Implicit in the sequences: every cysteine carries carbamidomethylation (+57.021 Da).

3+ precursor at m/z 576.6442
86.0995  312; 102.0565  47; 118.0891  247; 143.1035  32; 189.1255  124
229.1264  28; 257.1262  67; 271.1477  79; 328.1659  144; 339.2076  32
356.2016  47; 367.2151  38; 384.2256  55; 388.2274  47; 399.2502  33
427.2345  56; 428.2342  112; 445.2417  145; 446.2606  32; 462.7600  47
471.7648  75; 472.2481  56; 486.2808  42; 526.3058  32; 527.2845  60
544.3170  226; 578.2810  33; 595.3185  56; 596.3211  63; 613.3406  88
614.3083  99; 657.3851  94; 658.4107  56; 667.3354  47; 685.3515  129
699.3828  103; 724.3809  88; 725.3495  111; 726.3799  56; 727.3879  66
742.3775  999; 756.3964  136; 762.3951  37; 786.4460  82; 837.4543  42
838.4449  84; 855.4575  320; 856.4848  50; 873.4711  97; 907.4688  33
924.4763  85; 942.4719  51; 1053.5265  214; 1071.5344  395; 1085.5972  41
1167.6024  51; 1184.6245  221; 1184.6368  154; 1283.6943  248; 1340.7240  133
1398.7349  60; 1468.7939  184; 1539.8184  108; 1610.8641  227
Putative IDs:
- QAAITQEISEIVGGAAAV: 99%
Molecular formula: C74H126N20O27
Calculated mass: 1726.9101 Da
Intensity explained: 71%
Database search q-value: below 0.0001
Protein: ATP synthase gamma chain (atpG, Q3K440)
Position in protein: 269-286
Measured neutral mass: 1726.911 Da
Order taken from the database: Q1-I4, T5-Q6, G14-A15
Peak labels: b7+ at 742.3775, b10+ at 1071.5344, b8+ at 855.4575, imm L/I at 86.0995, b12+ at 1283.6943, y1+ at 118.0891, b17+ at 1610.8641, y7+ at 544.3170, b11+ at 1184.6245, b10-H2O+ at 1053.5265, b15+ at 1468.7939, y6+ at 445.2417, b13+ at 1340.7240, y2+ at 189.1255, b7-NH3+ at 725.3495, b16+ at 1539.8184, y10+ at 873.4711, y8+ at 657.3851, b6+ at 613.3406, b7-H2O+ at 724.3809, b9-H2O+ at 924.4763, b8-NH3+ at 838.4449, y9+ at 786.4460, int GGAA at 257.1262, b6-H2O+ at 595.3185, b4+ at 384.2256, b9+ at 942.4719, b11-NH3+ at 1167.6024, y5+ at 388.2274, imm E at 102.0565, b8-H2O+ at 837.4543

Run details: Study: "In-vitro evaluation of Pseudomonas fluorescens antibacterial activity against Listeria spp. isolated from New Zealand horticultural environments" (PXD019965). Taxonomy: Pseudomonas fluorescens. The digestion used trypsin. Spectrometer: TripleTOF 6600.